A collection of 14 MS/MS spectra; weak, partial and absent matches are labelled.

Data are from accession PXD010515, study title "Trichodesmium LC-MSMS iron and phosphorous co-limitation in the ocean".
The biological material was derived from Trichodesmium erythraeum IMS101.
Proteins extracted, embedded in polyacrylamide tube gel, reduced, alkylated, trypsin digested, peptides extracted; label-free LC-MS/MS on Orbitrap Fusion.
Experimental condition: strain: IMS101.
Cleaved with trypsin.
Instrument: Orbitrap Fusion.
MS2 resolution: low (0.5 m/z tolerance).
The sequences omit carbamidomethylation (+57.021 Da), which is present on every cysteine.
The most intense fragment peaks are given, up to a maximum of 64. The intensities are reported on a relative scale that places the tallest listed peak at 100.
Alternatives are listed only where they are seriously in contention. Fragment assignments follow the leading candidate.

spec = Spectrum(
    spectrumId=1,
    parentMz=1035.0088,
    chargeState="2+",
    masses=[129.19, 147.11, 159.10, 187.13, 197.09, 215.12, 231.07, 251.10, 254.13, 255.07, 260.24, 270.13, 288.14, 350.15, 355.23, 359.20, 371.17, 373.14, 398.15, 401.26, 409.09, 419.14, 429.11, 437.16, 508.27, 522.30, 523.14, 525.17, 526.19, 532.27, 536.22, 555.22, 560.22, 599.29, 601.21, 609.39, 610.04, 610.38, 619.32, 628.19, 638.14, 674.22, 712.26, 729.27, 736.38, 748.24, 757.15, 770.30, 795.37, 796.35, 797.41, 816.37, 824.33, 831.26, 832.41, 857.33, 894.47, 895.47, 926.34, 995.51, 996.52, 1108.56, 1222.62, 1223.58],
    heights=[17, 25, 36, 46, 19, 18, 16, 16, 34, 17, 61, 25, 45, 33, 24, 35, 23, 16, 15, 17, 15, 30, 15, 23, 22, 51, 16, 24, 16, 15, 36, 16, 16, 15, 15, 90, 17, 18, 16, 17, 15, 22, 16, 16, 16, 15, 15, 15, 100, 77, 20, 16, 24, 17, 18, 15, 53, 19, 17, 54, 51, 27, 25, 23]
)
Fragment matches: y1 at 147.11; immonium W at 159.10; a2 at 187.13; b2-H2O at 197.09; b2 at 215.12; b3-H2O at 254.13; y2 at 260.24; y3 at 359.20; a4 at 373.14; b4 at 401.26; y4 at 522.30; y4 iso1 at 523.14; b6-H2O at 599.29; y5 at 609.39; y6 at 795.37; y7 at 894.47; y7 iso1 at 895.47; y8 at 995.51; y9 at 1108.56; y10 at 1222.62; y10 iso1 at 1223.58
Plausible peptides: {"LTGETDDDNLTVWSYVLK": "high, 99%"}
Calculated monoisotopic mass: 2068.0001 Da; Bond coverage: 12 of 17

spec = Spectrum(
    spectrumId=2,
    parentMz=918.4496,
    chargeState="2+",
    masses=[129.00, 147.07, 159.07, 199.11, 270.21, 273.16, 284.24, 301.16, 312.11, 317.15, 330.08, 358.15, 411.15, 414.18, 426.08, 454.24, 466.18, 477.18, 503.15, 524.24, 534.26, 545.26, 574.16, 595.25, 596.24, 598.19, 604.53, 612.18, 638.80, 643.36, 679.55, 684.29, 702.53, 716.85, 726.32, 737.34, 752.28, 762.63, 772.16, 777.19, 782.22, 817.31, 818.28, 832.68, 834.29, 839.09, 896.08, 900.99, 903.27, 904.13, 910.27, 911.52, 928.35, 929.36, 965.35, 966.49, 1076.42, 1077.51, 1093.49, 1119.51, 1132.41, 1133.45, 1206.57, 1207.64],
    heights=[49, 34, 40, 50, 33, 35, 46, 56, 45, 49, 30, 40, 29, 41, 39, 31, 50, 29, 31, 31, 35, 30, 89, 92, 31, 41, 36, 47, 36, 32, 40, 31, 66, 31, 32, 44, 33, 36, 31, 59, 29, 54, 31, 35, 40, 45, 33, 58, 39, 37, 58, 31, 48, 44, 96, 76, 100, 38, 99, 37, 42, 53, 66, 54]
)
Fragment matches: y1 at 147.07; immonium W at 159.07; b3-H2O at 312.11; b3 at 330.08; y7²⁺ or b4-H2O at 426.08; y5 at 574.16; b6-NH3 at 726.32; y6 at 737.34; y8 at 965.35; y8 iso1 at 966.49; y9 at 1093.49; y10 at 1206.57; y10 iso1 at 1207.64
Plausible peptides: {"ESINWLQNNYGQEIK": "high, 99%"}
Calculated monoisotopic mass: 1834.8850 Da; Bond coverage: 7 of 14

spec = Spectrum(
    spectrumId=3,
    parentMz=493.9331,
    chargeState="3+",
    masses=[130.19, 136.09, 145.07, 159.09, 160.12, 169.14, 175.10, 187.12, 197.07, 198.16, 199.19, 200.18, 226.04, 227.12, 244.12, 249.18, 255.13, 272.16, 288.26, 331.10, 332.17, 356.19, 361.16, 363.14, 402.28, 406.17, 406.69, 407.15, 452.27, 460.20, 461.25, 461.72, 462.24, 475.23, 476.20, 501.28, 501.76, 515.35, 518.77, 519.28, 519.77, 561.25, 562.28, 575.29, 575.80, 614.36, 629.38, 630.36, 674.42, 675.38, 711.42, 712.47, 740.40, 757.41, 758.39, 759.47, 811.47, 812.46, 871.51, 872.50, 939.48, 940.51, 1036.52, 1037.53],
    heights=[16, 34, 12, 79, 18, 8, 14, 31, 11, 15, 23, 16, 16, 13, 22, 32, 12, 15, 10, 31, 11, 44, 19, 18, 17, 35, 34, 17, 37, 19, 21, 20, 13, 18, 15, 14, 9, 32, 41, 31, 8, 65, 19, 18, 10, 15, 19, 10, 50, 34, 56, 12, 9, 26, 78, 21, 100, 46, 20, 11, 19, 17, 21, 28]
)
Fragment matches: b2 at 145.07; immonium W at 159.09; y1 at 175.10; b3 at 331.10; y2 at 361.16; y6²⁺ at 406.17; y3 or b8²⁺ at 460.20; b9-H2O²⁺ at 501.76; y8²⁺ at 518.77; y4 at 561.25; y4 iso1 at 562.28; y9²⁺ at 575.29; y5 at 674.42; y6 at 811.47; y6 iso1 at 812.46; y7 at 939.48; y8 at 1036.52
Plausible peptides: {"SGWLPQHLTVWR": "high, 99%"}
Calculated monoisotopic mass: 1478.7783 Da; Bond coverage: 9 of 11

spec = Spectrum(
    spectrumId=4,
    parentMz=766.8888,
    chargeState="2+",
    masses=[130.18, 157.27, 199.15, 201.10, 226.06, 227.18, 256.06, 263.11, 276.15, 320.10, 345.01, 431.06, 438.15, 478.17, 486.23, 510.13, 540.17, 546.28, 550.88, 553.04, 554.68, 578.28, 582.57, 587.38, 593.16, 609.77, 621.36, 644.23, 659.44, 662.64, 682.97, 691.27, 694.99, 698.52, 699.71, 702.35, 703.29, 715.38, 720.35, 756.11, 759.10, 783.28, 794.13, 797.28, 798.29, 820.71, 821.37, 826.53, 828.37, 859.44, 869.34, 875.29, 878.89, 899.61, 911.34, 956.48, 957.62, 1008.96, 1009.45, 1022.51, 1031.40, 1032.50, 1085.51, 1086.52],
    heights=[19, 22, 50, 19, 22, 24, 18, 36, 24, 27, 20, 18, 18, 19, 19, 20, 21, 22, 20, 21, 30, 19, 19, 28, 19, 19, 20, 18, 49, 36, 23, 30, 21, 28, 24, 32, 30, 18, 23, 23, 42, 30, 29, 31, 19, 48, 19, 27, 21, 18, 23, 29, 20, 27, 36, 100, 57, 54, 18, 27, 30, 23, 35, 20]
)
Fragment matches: b3 at 320.10; b4-NH3 at 431.06; y4 at 546.28; y5 at 659.44; y7 at 859.44; y8 at 956.48; y8 iso1 at 957.62; y9 at 1085.51; y9 iso1 at 1086.52
Plausible peptides: {"GDFQEPSILENRK": "fairly high, 90%"}
Calculated monoisotopic mass: 1531.7631 Da; Bond coverage: 6 of 12

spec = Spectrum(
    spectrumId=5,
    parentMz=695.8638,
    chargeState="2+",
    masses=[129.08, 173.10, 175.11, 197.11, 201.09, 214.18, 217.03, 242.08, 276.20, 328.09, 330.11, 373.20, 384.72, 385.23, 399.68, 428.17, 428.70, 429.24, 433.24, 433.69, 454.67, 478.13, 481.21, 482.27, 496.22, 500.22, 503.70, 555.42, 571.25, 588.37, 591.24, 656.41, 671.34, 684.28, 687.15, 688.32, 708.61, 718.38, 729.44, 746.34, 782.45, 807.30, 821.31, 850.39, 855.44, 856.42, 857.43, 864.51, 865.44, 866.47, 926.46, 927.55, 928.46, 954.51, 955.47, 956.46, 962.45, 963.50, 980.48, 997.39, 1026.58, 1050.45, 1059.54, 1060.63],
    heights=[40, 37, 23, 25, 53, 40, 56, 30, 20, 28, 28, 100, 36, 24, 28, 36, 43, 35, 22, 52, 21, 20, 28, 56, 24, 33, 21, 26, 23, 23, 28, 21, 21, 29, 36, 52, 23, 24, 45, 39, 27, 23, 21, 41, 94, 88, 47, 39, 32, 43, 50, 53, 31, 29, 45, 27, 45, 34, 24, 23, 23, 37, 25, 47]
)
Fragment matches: y1-H2O at 129.08; a2 at 214.18; b2 at 242.08; y2 at 276.20; y3 at 373.20; y7 at 850.39; y9 at 1050.45
Plausible peptides: {"QIVAEYTNVPEK": "fairly high, 90%"}
Calculated monoisotopic mass: 1389.7140 Da; Bond coverage: 5 of 11

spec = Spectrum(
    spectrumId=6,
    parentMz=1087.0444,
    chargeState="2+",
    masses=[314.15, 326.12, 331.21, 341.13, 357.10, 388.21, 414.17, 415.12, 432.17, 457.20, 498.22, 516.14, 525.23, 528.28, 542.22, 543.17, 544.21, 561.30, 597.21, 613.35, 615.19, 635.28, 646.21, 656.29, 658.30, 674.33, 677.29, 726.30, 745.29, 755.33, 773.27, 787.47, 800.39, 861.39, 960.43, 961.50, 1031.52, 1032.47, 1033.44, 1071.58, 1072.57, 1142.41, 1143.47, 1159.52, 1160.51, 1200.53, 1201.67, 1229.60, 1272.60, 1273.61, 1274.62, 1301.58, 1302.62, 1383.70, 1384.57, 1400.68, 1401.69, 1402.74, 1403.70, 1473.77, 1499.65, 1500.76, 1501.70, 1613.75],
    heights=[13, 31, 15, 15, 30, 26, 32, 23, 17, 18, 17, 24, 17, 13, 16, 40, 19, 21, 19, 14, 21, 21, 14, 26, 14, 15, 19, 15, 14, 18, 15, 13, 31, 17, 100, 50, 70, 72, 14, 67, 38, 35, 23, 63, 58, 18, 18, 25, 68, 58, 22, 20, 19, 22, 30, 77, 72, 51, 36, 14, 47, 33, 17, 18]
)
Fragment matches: b5-H2O at 414.17; b5 at 432.17; b6-H2O at 543.17; b6-H2O iso1 at 544.21; b6 at 561.30; y5 at 635.28; a7 at 646.21; b7-H2O at 656.29; b7 at 674.33; a8 at 745.29; b8-H2O at 755.33; b8 at 773.27; y8 at 960.43; y8 iso1 at 961.50; y9 at 1031.52; b11 at 1142.41; b11 iso1 at 1143.47; y10 at 1159.52; y10 iso1 at 1160.51; y11 at 1272.60; y11 iso1 at 1273.61; y12-NH3 at 1383.70; y12 at 1400.68; y12 iso1 at 1401.69; y13 at 1499.65; y13 iso1 at 1500.76
Plausible peptides: {"SATGDELVQLQAPVEMSLER": "fairly high, 90%"}
Calculated monoisotopic mass: 2172.0732 Da; Bond coverage: 9 of 19

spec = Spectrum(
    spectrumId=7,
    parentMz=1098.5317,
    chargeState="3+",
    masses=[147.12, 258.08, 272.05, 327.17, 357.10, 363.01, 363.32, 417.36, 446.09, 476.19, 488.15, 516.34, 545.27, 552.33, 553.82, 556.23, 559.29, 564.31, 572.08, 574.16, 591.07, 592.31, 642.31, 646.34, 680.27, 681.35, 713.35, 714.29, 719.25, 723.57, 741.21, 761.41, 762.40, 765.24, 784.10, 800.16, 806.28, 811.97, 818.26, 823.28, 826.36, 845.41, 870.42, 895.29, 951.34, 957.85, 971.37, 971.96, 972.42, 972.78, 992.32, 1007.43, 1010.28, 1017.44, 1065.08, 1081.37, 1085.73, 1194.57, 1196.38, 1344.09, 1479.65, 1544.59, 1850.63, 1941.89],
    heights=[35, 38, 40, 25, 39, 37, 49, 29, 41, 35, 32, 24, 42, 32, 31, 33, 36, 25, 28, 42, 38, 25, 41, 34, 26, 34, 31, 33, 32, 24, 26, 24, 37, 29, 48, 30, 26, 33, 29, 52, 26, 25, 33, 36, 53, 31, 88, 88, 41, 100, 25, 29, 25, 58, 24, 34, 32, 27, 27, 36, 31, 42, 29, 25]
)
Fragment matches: y1 at 147.12; b4-H2O at 357.10; y3 at 363.32; b5-H2O at 488.15; b6-H2O at 559.29; b16²⁺ at 762.40; y7-NH3 at 806.28; y7 at 823.28; b17²⁺ at 826.36; y17²⁺ at 971.37; b10-H2O at 1007.43; y9 at 1081.37; y10 at 1194.57
Plausible peptides: {"ATTTMATAIYAGAEAVQVFSDIEELM[Oxidation]TVSEK": "low, 60%"}

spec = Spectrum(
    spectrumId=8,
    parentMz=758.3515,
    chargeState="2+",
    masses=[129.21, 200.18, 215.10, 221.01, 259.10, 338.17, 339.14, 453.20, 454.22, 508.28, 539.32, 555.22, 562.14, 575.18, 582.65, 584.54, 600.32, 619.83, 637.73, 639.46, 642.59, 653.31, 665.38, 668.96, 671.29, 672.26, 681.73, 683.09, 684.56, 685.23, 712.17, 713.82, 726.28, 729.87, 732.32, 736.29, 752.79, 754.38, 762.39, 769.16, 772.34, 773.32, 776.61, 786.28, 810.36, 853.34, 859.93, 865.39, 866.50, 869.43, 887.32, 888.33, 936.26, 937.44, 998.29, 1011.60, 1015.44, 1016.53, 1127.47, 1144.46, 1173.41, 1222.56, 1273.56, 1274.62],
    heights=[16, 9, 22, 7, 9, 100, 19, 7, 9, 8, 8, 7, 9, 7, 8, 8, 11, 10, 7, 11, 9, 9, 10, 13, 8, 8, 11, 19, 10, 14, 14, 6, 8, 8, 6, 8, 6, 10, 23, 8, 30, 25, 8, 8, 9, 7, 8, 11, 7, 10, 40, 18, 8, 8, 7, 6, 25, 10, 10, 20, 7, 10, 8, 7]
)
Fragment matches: a2 at 215.10; y2 at 338.17; y3 at 453.20; y8²⁺ at 508.28; y4 at 600.32; y10²⁺ at 637.73; y5-H2O at 653.31; y5 at 671.29; b6-H2O at 726.28; y6 at 772.34; y7 at 887.32; y7 iso1 at 888.33; y8 at 1015.44; y8 iso1 at 1016.53; y9-NH3 at 1127.47; y9 at 1144.46; y10 at 1273.56; y10 iso1 at 1274.62
Plausible peptides: {"EIEEKDTAFDYR": "high, 99%"}
Calculated monoisotopic mass: 1514.6889 Da; Bond coverage: 9 of 11

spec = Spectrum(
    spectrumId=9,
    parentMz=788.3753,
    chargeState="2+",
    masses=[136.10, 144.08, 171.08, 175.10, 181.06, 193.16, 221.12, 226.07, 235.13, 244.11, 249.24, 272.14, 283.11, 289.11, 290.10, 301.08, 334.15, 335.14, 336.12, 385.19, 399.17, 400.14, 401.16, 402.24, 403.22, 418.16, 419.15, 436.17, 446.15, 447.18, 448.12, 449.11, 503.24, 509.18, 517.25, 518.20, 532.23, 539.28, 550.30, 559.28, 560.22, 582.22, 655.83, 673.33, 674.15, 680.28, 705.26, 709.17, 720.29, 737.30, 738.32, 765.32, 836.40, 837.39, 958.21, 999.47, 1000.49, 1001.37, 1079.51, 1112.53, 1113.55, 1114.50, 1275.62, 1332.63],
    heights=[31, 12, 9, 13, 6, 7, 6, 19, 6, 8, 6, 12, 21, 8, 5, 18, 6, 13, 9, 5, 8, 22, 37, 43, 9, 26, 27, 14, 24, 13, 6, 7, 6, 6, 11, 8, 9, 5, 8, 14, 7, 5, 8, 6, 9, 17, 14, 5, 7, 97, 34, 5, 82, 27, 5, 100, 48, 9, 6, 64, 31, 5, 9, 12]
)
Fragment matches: immonium Y at 136.10; y1 at 175.10; b2-H2O at 226.07; b2 at 244.11; y2-NH3 at 272.14; b3-H2O at 283.11; y2 at 289.11; b3 at 301.08; y3-NH3 at 385.19; y3 at 402.24; y3 iso1 at 403.22; y7²⁺ at 419.15; a4 at 436.17; b4-H2O at 446.15; y4 at 517.25; b5-H2O at 559.28; y5 at 680.28; y6-NH3 at 720.29; y6 at 737.30; y6 iso1 at 738.32; y7 at 836.40; y7 iso1 at 837.39; y8 at 999.47; y8 iso1 at 1000.49; y9 at 1112.53; y9 iso1 at 1113.55; y10 at 1275.62; y11 at 1332.63
Plausible peptides: {"ENGYLYVGYDLNR": "high, 99%"}
Calculated monoisotopic mass: 1574.7365 Da; Bond coverage: 11 of 12

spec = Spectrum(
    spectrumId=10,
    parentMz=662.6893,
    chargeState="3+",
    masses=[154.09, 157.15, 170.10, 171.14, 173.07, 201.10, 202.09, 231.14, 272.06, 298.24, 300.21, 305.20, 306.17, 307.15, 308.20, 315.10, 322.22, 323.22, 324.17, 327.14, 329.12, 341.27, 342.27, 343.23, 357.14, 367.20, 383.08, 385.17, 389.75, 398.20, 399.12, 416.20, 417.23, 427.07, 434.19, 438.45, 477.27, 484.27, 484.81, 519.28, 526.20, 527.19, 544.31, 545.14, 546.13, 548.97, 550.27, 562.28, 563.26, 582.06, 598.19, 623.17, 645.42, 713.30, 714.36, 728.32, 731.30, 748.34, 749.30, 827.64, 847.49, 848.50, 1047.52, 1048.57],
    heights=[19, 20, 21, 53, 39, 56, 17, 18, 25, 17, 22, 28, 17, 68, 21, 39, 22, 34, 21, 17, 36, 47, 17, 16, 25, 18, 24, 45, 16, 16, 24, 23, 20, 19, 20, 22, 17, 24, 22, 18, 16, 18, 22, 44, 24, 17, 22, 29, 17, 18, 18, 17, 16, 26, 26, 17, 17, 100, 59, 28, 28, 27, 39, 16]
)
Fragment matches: a2 at 173.07; b2 at 201.10; b3 at 272.06; y3 at 305.20; b4-H2O at 367.20; b4 at 385.17; y4-H2O at 416.20; y4 at 434.19; b5 at 484.27; y5 at 562.28; b7 at 713.30; y6-NH3 at 731.30; y6 at 748.34; y6 iso1 at 749.30; y7 at 847.49; y9 at 1047.52; y9 iso1 at 1048.57
Plausible peptides: {"AEALVNDILSLVWQETGK": "high, 99%"}
Calculated monoisotopic mass: 1985.0470 Da; Bond coverage: 11 of 17

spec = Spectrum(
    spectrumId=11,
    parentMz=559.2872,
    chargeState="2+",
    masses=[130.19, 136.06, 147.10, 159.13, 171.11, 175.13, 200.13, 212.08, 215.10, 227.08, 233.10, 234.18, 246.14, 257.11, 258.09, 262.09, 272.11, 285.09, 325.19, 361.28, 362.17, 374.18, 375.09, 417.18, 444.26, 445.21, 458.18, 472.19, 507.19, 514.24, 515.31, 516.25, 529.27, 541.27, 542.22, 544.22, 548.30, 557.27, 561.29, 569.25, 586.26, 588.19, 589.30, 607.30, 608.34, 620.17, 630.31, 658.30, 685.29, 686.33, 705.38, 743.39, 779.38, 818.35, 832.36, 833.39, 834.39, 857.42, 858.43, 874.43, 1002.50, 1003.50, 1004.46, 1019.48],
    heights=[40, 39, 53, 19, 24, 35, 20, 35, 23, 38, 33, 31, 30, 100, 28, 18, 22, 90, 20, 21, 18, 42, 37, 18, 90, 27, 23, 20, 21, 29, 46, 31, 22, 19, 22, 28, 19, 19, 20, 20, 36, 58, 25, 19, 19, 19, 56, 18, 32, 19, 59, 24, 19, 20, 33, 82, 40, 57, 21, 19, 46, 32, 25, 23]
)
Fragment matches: y1 at 147.10; y2 at 246.14; a2 at 257.11; b2 at 285.09; y3 at 361.28; y7²⁺ at 417.18; y5 at 607.30; b5 at 658.30; y7 at 833.39; y7 iso1 at 834.39
Plausible peptides: {"HFPEFVDVK": "high, 99%"}
Calculated monoisotopic mass: 1116.5604 Da; Bond coverage: 6 of 8

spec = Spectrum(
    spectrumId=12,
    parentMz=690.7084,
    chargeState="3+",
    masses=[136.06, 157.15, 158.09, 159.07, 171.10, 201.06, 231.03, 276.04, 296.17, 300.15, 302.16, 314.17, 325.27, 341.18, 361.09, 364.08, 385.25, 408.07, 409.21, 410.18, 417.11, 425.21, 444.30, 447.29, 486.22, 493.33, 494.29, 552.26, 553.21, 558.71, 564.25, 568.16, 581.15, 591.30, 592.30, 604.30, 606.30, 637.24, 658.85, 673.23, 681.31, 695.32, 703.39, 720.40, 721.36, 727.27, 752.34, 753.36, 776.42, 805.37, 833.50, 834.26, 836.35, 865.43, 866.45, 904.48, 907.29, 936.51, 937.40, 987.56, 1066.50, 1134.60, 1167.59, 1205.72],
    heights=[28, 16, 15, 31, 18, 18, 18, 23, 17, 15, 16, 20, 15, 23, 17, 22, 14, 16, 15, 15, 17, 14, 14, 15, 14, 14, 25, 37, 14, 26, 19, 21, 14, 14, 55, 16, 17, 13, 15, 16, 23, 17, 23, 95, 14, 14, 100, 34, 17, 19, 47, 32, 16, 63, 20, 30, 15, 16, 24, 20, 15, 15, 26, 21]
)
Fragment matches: immonium Y at 136.06; y2 at 276.04; y5²⁺ at 341.18; b8²⁺ at 417.11; b5 at 493.33; b10-H2O²⁺ at 494.29; y4 at 552.26; y4 iso1 at 553.21; b6 at 592.30; y5 at 681.31; b14²⁺ at 695.32; b7-NH3 at 703.39; b7 at 720.40; b7 iso1 at 721.36; y6 at 752.34; y6 iso1 at 753.36; b8 at 833.50; y7 at 865.43; y7 iso1 at 866.45; b9 at 904.48; y8 at 936.51; b10-H2O at 987.56; b11 at 1134.60; b12 at 1205.72
Plausible peptides: {"[Gln->pyro-Glu]-QGKPVVQLATEAIAEYLEK": "high, 99%"}
Calculated monoisotopic mass: 2069.1045 Da; Bond coverage: 11 of 18

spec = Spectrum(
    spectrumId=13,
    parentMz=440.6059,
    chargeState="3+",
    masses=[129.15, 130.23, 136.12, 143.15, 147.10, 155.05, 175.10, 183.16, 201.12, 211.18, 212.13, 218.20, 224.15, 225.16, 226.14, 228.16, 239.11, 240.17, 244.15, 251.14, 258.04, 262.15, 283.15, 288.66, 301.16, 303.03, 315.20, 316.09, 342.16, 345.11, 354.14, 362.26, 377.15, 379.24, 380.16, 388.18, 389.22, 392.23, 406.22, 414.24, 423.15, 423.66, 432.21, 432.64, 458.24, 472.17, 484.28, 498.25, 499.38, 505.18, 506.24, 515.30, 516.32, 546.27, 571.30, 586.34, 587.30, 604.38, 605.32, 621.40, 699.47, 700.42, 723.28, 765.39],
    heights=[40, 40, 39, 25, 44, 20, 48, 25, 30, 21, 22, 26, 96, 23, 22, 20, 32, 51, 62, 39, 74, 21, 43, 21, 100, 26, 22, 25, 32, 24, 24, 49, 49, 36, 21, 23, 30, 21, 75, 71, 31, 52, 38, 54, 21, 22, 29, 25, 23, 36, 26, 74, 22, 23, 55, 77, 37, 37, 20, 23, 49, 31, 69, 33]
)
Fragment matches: y1 at 147.10; y2 at 244.15; y3-H2O at 283.15; y3 at 301.16; b3 at 379.24; y4 at 414.24; y5-NH3 at 498.25; y5 at 515.30; y5 iso1 at 516.32; y6 at 586.34; b5 at 621.40; y7 at 699.47
Plausible peptides: {"KLHLELATIGPK": "high, 99%"}
Calculated monoisotopic mass: 1318.7973 Da; Bond coverage: 8 of 11

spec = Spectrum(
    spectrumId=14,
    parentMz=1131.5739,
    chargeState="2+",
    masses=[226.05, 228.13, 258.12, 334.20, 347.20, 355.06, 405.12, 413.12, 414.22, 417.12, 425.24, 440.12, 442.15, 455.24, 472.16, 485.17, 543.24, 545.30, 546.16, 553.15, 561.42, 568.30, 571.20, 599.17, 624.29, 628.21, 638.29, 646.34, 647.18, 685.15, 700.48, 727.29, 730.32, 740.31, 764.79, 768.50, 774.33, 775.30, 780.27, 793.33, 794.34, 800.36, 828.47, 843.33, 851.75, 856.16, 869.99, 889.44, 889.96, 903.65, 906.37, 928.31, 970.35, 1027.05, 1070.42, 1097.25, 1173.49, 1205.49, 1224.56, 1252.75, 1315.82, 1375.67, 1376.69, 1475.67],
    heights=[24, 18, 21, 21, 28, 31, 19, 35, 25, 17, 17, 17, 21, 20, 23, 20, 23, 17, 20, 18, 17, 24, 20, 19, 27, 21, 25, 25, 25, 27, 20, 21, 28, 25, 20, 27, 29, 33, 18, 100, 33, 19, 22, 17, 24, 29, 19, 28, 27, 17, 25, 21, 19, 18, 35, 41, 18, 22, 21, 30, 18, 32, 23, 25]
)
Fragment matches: y2-NH3 at 258.12; b6-NH3 at 624.29; y6-H2O at 775.30; y6 at 793.33; y6 iso1 at 794.34; y7-NH3 at 889.44; y7 at 906.37; y12 at 1375.67; y12 iso1 at 1376.69
Plausible peptides: {"GIENQVFVGNLGQLPEEYQK": "low, 60%"}